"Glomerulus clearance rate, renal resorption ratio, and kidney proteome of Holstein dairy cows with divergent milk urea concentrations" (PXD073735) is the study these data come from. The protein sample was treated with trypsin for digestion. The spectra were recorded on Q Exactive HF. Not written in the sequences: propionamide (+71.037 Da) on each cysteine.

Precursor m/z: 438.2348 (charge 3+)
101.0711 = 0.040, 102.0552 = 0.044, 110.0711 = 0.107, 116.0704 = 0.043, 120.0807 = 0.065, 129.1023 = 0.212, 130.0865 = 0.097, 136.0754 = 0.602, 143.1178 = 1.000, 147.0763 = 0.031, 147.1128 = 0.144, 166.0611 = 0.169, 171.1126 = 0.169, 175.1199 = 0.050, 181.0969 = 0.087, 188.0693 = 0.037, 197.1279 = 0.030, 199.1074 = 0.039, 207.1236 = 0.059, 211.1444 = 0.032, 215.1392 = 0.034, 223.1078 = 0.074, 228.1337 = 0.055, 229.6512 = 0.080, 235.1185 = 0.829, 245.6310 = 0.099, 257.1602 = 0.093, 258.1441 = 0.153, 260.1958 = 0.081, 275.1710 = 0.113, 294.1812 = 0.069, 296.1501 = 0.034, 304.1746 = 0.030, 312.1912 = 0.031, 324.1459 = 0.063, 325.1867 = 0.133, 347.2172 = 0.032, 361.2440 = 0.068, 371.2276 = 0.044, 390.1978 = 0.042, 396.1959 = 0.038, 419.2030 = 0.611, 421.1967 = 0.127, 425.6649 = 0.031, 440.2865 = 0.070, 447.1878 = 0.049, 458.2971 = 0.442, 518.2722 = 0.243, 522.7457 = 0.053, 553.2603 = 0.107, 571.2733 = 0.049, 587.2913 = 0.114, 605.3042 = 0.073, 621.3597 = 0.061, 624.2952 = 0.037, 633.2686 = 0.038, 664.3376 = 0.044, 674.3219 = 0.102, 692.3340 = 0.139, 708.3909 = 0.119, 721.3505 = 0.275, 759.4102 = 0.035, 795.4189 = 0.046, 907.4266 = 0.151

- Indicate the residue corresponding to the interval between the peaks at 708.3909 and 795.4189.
  The observed gap, 87.0280, agrees with the residue mass of serine (S), 87.0320.

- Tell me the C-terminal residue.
  K, that is, lysine.

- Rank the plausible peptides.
  1) RFDVSSYPTLK 0.99

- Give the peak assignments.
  {"147.11": "y1", "260.20": "y2", "361.24": "y3", "458.30": "y4", "229.65": "y4++", "621.36": "y5", "708.39": "y6", "795.42": "y7", "304.17": "b2", "419.20": "b3", "518.27": "b4", "605.30": "b5", "692.33": "b6", "129.10": "y1-H2O", "130.09": "y1-NH3", "440.29": "y4-H2O", "587.29": "b5-H2O", "674.32": "b6-H2O", "664.34": "a6", "294.18": "internal-PTL-H2O", "312.19": "internal-PTL", "120.08": "Imm-F", "136.08": "Imm-Y"}
Apparently also in the isolation window: GLPHWPAYDQK, charge 3, m/z 437.89; its peaks: b2 171.11, y2 275.17, y3 390.20, y4 553.26, y5 624.30, y6 721.35, y7 907.43